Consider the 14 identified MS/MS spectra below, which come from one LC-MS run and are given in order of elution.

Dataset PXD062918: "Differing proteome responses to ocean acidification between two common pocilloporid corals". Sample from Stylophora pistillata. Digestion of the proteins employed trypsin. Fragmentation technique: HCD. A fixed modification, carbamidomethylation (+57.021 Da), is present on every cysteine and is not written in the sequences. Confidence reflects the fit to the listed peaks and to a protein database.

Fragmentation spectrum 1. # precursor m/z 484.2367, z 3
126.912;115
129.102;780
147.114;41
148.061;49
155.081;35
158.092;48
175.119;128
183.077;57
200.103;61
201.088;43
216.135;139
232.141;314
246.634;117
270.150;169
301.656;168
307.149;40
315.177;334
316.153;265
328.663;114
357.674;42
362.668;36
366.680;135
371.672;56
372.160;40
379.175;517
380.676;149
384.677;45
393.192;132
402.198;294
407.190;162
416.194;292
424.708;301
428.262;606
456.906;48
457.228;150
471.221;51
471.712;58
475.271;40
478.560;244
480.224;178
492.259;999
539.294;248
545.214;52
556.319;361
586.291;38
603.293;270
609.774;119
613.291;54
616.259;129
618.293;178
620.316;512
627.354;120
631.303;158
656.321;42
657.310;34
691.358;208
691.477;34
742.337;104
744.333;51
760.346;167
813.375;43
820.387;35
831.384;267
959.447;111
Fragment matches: 175.119 (y1 +R), 232.141 (y2 +G), 379.175 (y3 +M[+15.9949]), 492.259 (y4 +L), 246.634 (y4++), 620.316 (y5 +Q), 691.358 (y6 +A), 820.387 (y7 +E), 618.293 (y11++), 216.135 (b2 +SK), 631.303 (b6), 316.153 (b6++), 760.346 (b7 +E), 380.676 (b7++), 831.384 (b8 +A), 416.194 (b8++), 959.447 (b9 +Q), 480.224 (b9++), 158.092 (y1-NH3), 315.177 (y3-CH4SO), 428.262 (y4-CH4SO), 556.319 (y5-CH4SO), 603.293 (y5-NH3), 627.354 (y6-CH4SO), 586.291 (y11-CH4SO++), 609.774 (y11-NH3++), 613.291 (b6-H2O), 307.149 (b6-H2O++), 742.337 (b7-H2O), 371.672 (b7-H2O++), 372.160 (b7-NH3++), 813.375 (b8-H2O), 407.190 (b8-H2O++), 471.221 (b9-H2O++), 471.712 (b9-NH3++), 478.560 (precursor-NH3+++), 183.077 (EA-H2O internal), 200.103 (AQ internal), 201.088 (EA internal)
Putative peptide: SKKDGDEAQLM[+15.9949]GR, probability 99%

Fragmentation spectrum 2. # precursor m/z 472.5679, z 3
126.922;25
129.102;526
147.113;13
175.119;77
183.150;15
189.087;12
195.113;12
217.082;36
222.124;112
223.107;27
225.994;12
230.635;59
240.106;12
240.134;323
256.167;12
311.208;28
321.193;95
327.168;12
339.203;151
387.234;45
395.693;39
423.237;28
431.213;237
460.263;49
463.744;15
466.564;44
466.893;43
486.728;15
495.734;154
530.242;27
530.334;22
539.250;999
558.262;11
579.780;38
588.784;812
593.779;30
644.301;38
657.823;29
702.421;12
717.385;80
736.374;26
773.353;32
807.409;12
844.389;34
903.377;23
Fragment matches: 175.119 (y1 +R), 460.263 (y3 +RE), 230.635 (y3++), 395.693 (y6++ +SQD), 431.213 (y7++ +A), 495.734 (y8++ +E), 539.250 (y9++ +S), 588.784 (y10++ +V), 240.134 (b2 +[-17.0265]-QK), 339.203 (b3 +V), 558.262 (y4-NH3), 773.353 (y6-NH3), 844.389 (y7-NH3), 486.728 (y8-H2O++), 530.242 (y9-H2O++), 579.780 (y10-H2O++), 222.124 (b2-H2O), 223.107 (b2-NH3), 321.193 (b3-H2O), 311.208 (a3), 466.564 (precursor-H2O+++), 466.893 (precursor-NH3+++), 189.087 (SE-CO internal), 217.082 (SE internal)
Putative peptide: [-17.0265]-QKVSEASQDRER, probability 99%

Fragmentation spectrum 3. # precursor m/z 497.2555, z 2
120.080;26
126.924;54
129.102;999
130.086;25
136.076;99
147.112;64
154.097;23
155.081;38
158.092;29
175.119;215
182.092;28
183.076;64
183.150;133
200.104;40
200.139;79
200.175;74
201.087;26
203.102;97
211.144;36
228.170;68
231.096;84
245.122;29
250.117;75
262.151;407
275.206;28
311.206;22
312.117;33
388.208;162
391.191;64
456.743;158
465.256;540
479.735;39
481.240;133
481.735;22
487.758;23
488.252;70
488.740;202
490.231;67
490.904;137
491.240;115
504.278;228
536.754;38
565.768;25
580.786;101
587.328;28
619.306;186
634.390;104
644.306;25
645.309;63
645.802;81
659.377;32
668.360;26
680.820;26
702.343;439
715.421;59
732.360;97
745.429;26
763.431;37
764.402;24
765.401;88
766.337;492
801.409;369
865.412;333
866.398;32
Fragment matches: 175.119 (y1 +R), 262.151 (y2 +S), 391.191 (y3 +E), 504.278 (y4 +L), 619.306 (y5 +D), 766.337 (y6 +M[+15.9949]), 865.412 (y7 +V), 228.170 (b2 +KV), 490.231 (b4 +M[+15.9949]D), 732.360 (b6 +LE), 158.092 (y1-NH3), 245.122 (y2-NH3), 702.343 (y6-CH4SO), 801.409 (y7-CH4SO), 211.144 (b2-NH3), 311.206 (b3-CH4SO), 668.360 (b6-CH4SO), 200.175 (a2), 465.256 (precursor-CH4SO++), 488.252 (precursor-H2O++), 488.740 (precursor-NH3++)
Putative peptide: KVM[+15.9949]DLESR, probability 99%

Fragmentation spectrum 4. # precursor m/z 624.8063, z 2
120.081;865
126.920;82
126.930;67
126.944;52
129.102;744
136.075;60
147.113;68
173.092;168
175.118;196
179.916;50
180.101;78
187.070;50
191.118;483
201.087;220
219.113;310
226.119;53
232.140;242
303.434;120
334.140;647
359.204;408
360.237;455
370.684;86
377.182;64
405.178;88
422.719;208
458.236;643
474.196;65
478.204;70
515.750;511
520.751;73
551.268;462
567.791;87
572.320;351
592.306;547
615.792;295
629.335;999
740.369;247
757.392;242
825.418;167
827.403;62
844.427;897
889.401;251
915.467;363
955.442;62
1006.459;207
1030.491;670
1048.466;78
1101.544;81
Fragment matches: 175.118 (y1 +R), 232.140 (y2 +G), 360.237 (y3 +K), 572.320 (y5 +PD), 629.335 (y6 +G), 757.392 (y7 +Q), 844.427 (y8 +S), 422.719 (y8++), 915.467 (y9 +A), 458.236 (y9++), 1030.491 (y10 +D), 515.750 (y10++), 551.268 (y11++ +A), 219.113 (b2 +FA), 334.140 (b3 +D), 405.178 (b4 +A), 740.369 (y7-NH3), 370.684 (y7-NH3++), 827.403 (y8-NH3), 474.196 (b5-H2O), 191.118 (a2), 377.182 (a4), 615.792 (precursor-H2O++), 187.070 (AD internal), 120.081 (imm(F))
Putative peptide: FADASQGPDKGR, probability 90%

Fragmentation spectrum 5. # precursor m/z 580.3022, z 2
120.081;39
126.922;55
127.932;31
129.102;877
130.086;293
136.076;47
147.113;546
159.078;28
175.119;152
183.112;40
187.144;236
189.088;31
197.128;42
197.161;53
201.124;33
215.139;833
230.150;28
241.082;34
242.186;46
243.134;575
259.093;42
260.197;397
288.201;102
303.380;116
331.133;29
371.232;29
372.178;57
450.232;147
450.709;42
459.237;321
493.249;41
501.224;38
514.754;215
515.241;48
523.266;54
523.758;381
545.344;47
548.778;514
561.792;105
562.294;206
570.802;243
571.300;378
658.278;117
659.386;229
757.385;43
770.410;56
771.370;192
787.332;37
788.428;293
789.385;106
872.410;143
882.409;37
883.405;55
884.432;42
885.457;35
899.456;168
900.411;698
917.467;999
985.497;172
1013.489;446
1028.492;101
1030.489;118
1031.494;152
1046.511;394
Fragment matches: 147.113 (y1 +K), 260.197 (y2 +L), 545.344 (y4 +RE), 659.386 (y5 +N), 788.428 (y6 +E), 917.467 (y7 +E), 459.237 (y7++), 1046.511 (y8 +E), 523.758 (y8++), 243.134 (b2 +LE), 372.178 (b3 +E), 501.224 (b4 +E), 771.370 (b6 +NR), 900.411 (b7 +E), 450.709 (b7++), 1013.489 (b8 +L), 129.102 (y1-H2O), 130.086 (y1-NH3), 242.186 (y2-H2O), 371.232 (y3-H2O), 770.410 (y6-H2O), 899.456 (y7-H2O), 450.232 (y7-H2O++), 1028.492 (y8-H2O), 514.754 (y8-H2O++), 515.241 (y8-NH3++), 882.409 (b7-H2O), 215.139 (a2), 872.410 (a7), 985.497 (a8), 571.300 (precursor-H2O++), 241.082 (EE-H2O internal), 259.093 (EE internal)
Putative peptide: LEEENRELK, probability 99%

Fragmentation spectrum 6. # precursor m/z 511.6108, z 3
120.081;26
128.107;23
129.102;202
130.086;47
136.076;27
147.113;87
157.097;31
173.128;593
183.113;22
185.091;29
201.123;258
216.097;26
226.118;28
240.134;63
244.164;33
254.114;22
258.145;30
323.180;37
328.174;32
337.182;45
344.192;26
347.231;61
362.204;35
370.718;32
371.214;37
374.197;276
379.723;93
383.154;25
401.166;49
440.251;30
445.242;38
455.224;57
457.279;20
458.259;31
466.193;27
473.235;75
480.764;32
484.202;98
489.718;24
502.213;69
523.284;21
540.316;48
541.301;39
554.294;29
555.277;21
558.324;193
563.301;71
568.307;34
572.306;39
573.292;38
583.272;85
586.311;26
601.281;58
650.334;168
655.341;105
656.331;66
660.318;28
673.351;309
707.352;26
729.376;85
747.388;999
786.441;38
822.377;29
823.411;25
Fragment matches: 147.113 (y1 +K), 347.231 (y3 +TV), 563.301 (y5 +SE), 650.334 (y6 +S), 747.388 (y7 +P), 374.197 (y7++), 201.123 (b2 +TV), 458.259 (b4 +EK), 572.306 (b5 +N), 673.351 (b6 +T), 337.182 (b6++), 786.441 (b7 +L), 129.102 (y1-H2O), 130.086 (y1-NH3), 729.376 (y7-H2O), 183.113 (b2-H2O), 440.251 (b4-H2O), 554.294 (b5-H2O), 555.277 (b5-NH3), 655.341 (b6-H2O), 656.331 (b6-NH3), 328.174 (b6-H2O++), 173.128 (a2), 157.097 (PS-CO internal), 185.091 (PS internal), 216.097 (NT internal), 240.134 (EK-H2O internal), 258.145 (EK internal), 344.192 (KNT internal), 401.166 (PSSE internal), 457.279 (KNTL internal), 473.235 (EKNT internal), 502.213 (PSSET internal), 601.281 (PSSETV internal)
Putative peptide: TVEKNTLPSSETVK, probability 99%

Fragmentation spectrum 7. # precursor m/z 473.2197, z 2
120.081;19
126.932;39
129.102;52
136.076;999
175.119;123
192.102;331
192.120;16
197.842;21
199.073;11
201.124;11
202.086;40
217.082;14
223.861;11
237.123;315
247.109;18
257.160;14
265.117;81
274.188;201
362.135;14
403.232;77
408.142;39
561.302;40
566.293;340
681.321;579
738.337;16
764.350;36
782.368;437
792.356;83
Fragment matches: 175.119 (y1 +R), 274.188 (y2 +V), 403.232 (y3 +E), 566.293 (y4 +Y), 681.321 (y5 +D), 782.368 (y6 +T), 265.117 (b2 +YT), 257.160 (y2-NH3), 247.109 (b2-H2O), 362.135 (b3-H2O), 237.123 (a2), 199.073 (TD-H2O internal), 217.082 (TD internal), 408.142 (DYE internal), 136.076 (imm(Y))
Putative peptide: YTDYEVR, probability 99%

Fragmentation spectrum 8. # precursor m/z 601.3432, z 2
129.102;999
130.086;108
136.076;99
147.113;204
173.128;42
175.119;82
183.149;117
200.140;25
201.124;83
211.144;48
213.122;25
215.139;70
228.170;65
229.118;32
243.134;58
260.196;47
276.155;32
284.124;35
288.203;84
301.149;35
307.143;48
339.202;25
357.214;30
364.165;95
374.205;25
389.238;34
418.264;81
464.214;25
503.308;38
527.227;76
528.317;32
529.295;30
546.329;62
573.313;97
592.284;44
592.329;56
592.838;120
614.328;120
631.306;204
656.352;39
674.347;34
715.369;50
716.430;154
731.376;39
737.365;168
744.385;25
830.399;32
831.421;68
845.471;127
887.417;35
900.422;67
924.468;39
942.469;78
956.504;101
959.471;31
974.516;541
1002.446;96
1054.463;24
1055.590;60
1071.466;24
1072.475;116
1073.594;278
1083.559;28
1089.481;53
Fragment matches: 147.113 (y1 +K), 260.196 (y2 +L), 418.264 (y4 +GT), 546.329 (y5 +Q), 716.430 (y7 +GI), 845.471 (y8 +E), 974.516 (y9 +E), 1073.594 (y10 +V), 228.170 (b2 +KV), 357.214 (b3 +E), 656.352 (b6 +EGI), 129.102 (y1-H2O), 130.086 (y1-NH3), 528.317 (y5-H2O), 529.295 (y5-NH3), 956.504 (y9-H2O), 211.144 (b2-NH3), 339.202 (b3-H2O), 924.468 (b9-H2O), 592.329 (precursor-H2O++), 592.838 (precursor-NH3++)
Putative peptide: KVEEGIQGTLK, probability 99%

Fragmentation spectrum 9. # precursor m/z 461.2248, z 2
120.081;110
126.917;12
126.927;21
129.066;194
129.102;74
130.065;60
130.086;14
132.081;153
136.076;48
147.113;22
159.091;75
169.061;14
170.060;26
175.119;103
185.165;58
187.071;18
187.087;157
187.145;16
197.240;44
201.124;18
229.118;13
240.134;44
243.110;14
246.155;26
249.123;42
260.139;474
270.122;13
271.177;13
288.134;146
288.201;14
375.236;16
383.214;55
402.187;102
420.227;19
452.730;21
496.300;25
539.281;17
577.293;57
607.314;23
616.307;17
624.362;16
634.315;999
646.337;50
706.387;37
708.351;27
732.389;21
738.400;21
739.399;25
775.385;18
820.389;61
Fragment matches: 175.119 (y1 +R), 288.201 (y2 +I), 375.236 (y3 +S), 577.293 (y5 +DS), 634.315 (y6 +G), 820.389 (y7 +W), 288.134 (b2 +TW), 271.177 (y2-NH3), 616.307 (y6-H2O), 402.187 (y7-NH3++), 270.122 (b2-H2O), 260.139 (a2), 201.124 (SI internal), 159.091 (imm(W))
Putative peptide: TWGDSSIR, probability 99%

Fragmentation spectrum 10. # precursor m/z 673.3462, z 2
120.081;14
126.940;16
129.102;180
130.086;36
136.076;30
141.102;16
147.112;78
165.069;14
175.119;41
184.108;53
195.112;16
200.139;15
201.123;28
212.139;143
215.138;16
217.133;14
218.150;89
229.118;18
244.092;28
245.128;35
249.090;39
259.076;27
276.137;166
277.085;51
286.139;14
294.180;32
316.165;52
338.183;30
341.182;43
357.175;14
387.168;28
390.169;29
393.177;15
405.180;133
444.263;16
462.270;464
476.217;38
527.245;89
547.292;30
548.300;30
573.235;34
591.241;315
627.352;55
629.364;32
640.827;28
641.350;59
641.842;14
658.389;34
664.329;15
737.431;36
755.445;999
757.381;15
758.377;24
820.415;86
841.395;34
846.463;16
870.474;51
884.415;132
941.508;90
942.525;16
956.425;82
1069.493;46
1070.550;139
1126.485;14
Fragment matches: 147.112 (y1 +K), 218.150 (y2 +A), 462.270 (y4 +PF), 658.389 (y6 +PV), 755.445 (y7 +P), 870.474 (y8 +D), 941.508 (y9 +A), 1070.550 (y10 +E), 276.137 (b2 +M[+15.9949]K), 405.180 (b3 +E), 476.217 (b4 +A), 591.241 (b5 +D), 393.177 (b7++ +PP), 884.415 (b8 +V), 129.102 (y1-H2O), 130.086 (y1-NH3), 200.139 (y2-H2O), 201.123 (y2-NH3), 444.263 (y4-H2O), 212.139 (b2-CH4SO), 341.182 (b3-CH4SO), 387.168 (b3-H2O), 527.245 (b5-CH4SO), 573.235 (b5-H2O), 820.415 (b8-CH4SO), 195.112 (PP internal), 217.133 (PF-CO internal), 245.128 (PF internal), 294.180 (PPV internal), 316.165 (PFA internal), 120.081 (imm(F))
Putative peptide: M[+15.9949]KEADPPVPFAK, probability 99%

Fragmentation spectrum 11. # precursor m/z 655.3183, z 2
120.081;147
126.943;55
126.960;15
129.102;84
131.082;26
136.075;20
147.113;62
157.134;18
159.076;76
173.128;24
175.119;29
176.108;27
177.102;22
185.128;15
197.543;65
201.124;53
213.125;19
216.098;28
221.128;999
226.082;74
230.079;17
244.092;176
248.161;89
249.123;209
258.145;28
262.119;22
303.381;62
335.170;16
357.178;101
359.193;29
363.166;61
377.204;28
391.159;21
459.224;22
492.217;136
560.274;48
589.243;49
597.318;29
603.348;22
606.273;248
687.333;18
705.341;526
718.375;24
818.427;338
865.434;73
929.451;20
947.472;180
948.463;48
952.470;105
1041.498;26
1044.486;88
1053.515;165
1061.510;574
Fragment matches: 147.113 (y1 +K), 248.161 (y2 +T), 377.204 (y3 +E), 606.273 (y5 +ND), 705.341 (y6 +V), 818.427 (y7 +I), 947.472 (y8 +E), 1061.510 (y9 +N), 249.123 (b2 +TF), 363.166 (b3 +N), 129.102 (y1-H2O), 359.193 (y3-H2O), 589.243 (y5-NH3), 929.451 (y8-H2O), 1044.486 (y9-NH3), 687.333 (b6-NH3), 221.128 (a2), 335.170 (a3), 216.098 (NE-CO internal), 226.082 (NE-H2O internal), 230.079 (ND internal), 244.092 (NE internal), 262.119 (FN internal), 357.178 (NEI internal), 391.159 (FNE internal), 120.081 (imm(F))
Putative peptide: TFNEIVNDETK, probability 99%
Looks chimeric with: SAVTSFDQSQLK, 2+, precursor 655.83. Ions: 159.076 (b2), 258.145 (b3), 603.348 (y5), 718.375 (y6), 952.470 (y8)

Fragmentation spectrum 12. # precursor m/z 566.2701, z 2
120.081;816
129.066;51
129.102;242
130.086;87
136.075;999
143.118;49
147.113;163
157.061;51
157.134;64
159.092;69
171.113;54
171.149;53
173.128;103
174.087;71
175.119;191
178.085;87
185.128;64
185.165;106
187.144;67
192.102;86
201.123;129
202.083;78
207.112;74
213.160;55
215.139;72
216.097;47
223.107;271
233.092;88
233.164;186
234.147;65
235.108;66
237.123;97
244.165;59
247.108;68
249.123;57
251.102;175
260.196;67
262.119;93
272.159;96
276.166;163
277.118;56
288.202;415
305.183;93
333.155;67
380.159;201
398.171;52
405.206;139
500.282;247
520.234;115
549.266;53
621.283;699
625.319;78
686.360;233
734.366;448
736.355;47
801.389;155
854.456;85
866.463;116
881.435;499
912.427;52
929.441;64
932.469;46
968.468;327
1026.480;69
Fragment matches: 175.119 (y1 +R), 276.166 (y2 +T), 405.206 (y3 +E), 520.234 (y4 +D), 621.283 (y5 +T), 734.366 (y6 +I), 881.435 (y7 +F), 968.468 (y8 +S), 251.102 (b2 +YS), 398.171 (b3 +F), 233.092 (b2-H2O), 380.159 (b3-H2O), 223.107 (a2), 187.144 (IT-CO internal), 207.112 (SF-CO internal), 215.139 (IT internal), 235.108 (SF internal), 120.081 (imm(F)), 136.075 (imm(Y))
Putative peptide: YSFITDETR, probability 99%

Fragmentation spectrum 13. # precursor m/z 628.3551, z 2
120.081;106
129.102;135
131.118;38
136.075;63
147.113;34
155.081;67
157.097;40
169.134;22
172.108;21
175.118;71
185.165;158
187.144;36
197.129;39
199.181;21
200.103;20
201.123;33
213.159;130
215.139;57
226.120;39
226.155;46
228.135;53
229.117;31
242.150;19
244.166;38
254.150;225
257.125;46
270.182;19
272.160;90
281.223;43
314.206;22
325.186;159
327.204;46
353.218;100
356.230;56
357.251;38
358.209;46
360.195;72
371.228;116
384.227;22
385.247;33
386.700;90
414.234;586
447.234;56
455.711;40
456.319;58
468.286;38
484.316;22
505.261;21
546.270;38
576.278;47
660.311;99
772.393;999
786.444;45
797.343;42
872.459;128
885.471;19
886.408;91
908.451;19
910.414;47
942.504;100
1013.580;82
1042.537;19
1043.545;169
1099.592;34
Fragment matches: 175.118 (y1 +R), 360.195 (y3 +GQ), 447.234 (y4 +S), 576.278 (y5 +E), 772.393 (y7 +PV), 386.700 (y7++), 885.471 (y8 +I), 942.504 (y9 +G), 1043.545 (y10 +T), 213.159 (b2 +VL), 314.206 (b3 +T), 371.228 (b4 +G), 484.316 (b5 +I), 353.218 (b4-H2O), 185.165 (a2), 456.319 (a5), 169.134 (PV-CO internal), 187.144 (LT-CO internal), 197.129 (PV internal), 201.123 (VE-CO internal), 215.139 (LT internal), 229.117 (VE internal), 254.150 (LTG-H2O internal), 272.160 (LTG internal), 385.247 (LTGI internal)
Putative peptide: VLTGIPVESGQR, probability 99%

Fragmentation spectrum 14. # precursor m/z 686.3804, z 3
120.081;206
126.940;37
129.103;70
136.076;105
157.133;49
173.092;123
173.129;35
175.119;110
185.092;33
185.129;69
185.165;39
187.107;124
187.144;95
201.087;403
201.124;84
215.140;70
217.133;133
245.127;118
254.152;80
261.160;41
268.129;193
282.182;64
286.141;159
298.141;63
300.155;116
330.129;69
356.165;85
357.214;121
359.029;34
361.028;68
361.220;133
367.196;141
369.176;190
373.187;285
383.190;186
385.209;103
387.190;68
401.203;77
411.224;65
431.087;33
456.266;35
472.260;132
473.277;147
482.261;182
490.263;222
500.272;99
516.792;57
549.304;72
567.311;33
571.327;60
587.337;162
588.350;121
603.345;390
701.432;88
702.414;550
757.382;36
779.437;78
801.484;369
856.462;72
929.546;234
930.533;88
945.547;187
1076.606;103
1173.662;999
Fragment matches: 175.119 (y1 +R), 361.220 (y3 +SV), 490.263 (y4 +E), 603.345 (y5 +I), 702.414 (y6 +V), 801.484 (y7 +V), 929.546 (y8 +Q), 1076.606 (y9 +F), 1173.662 (y10 +P), 587.337 (y10++), 779.437 (y14++), 201.087 (b2 +AE), 300.155 (b3 +V), 387.190 (b4 +S), 500.272 (b5 +L), 456.266 (y8-H2O++), 369.176 (b4-H2O), 482.261 (b5-H2O), 173.092 (a2), 173.129 (SL-CO internal), 185.092 (PS internal), 187.107 (VS internal), 201.124 (SL internal), 217.133 (PF-CO internal), 245.127 (PF internal), 268.129 (PST-H2O internal), 286.141 (PST internal), 373.187 (PFQ internal), 385.209 (SLPS internal), 472.260 (VPFQ internal), 571.327 (PFQVV internal), 120.081 (imm(F))
Putative peptide: AEVSLPSTVPFQVVIESVR, probability 99%